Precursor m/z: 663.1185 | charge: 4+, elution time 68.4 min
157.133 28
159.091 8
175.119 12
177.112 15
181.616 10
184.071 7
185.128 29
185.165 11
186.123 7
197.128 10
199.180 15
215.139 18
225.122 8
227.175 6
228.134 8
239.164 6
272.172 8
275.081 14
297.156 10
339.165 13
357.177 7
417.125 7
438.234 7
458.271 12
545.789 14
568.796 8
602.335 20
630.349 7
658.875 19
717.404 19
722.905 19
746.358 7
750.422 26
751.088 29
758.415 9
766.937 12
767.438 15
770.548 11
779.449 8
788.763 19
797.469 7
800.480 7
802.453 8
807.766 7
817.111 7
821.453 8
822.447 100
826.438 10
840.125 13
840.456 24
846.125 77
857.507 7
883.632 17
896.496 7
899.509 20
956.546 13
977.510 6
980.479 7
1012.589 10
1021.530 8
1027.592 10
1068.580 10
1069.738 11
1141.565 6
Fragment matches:
175.119  y1 +R
545.789  y9(2+)
602.335  y10(2+) +I
658.875  y11(2+) +L
722.905  y12(2+) +Q
779.449  y13(2+) +I
896.496  y15(2+) +YA
750.422  y19(3+)
788.763  y20(3+) +D
822.447  y21(3+) +T
846.125  y22(3+) +A
185.128  b2 +IA
1021.530  b9
840.456  b8-H2O
157.133  a2
197.128  internal IT-H2O
199.180  internal LI-CO
215.139  internal IT
227.175  internal LI
228.134  internal NL
458.271  internal TSLR
Top candidate: IATDTSLRYAIQLITTANLVC(+57.02)RR - confident
Modified residues: carbamidomethylation on C21; Molecular formula: C114H197N35O35S; Monoisotopic mass: 2648.4432 Da; Matched intensity: 52%; Cleavages seen: 12 of 22; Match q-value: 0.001; Measured neutral mass: 2648.445 Da

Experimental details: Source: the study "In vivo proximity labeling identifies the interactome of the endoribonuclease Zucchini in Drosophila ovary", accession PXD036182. Sample: Drosophila melanogaster. Recorded for this sample: material: ovary; extract: streptavidin-enriched biotinylated peptides. Proteins were proteolysed with trypsin. Instrument: Orbitrap Eclipse, HCD.